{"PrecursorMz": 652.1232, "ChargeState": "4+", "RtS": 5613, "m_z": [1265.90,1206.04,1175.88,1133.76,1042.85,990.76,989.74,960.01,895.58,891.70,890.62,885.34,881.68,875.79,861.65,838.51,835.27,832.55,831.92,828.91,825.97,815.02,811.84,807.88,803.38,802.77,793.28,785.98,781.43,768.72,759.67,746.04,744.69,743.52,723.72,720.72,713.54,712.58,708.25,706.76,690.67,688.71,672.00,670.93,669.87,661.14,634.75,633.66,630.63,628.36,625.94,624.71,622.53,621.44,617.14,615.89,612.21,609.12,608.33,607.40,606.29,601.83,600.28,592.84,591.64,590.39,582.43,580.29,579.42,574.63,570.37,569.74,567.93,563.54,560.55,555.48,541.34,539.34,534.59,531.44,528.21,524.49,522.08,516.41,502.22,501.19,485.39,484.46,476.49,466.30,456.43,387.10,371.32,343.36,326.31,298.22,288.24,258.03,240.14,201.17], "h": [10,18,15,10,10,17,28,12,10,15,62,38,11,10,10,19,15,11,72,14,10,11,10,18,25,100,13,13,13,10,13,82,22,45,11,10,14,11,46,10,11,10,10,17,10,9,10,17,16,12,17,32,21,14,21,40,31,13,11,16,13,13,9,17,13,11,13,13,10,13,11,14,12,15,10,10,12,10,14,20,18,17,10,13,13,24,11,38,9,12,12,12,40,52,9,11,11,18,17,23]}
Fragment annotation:
201.17,b2
288.24,y2
371.32,b4
484.46,b5
485.39,b5 M+1
501.19,y4
615.89,y10++ or b16-H2O+++
688.71,b12++
708.25,y17+++
743.52,y6
744.69,y6 M+1
746.04,y18+++
802.77,y20+++
831.92,y21+++
890.62,y7
891.70,y7 M+1
989.74,y8
990.76,y8 M+1
Best match: ISGLIYE(+57.02)ETRGVLKVFLENVIR [very low] / ISGLIYEE(+57.02)TRGVLKVFLENVIR [very low]
The doubt is over which residue is modified.

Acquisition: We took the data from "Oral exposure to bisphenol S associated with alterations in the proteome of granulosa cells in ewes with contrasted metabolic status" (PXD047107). Species of origin: Ovis aries. Granulosa cells lysed in SDS buffer; 50 µg protein run on SDS-PAGE, cut into 4 strips, in-gel reduced, alkylated, trypsin digested, C18 cleaned; nanoLC (C18, 90 min gradient) on LTQ Orbitrap Velos Pro, positive DDA top-20 CID. Experimental condition: strain: Ile-de-France; material: granulosa cells from preovulatory follicles; fraction: gel band 4. Cleaved with trypsin. Measured on LTQ Orbitrap Velos. Fragment m/z values are accurate only to about 0.5.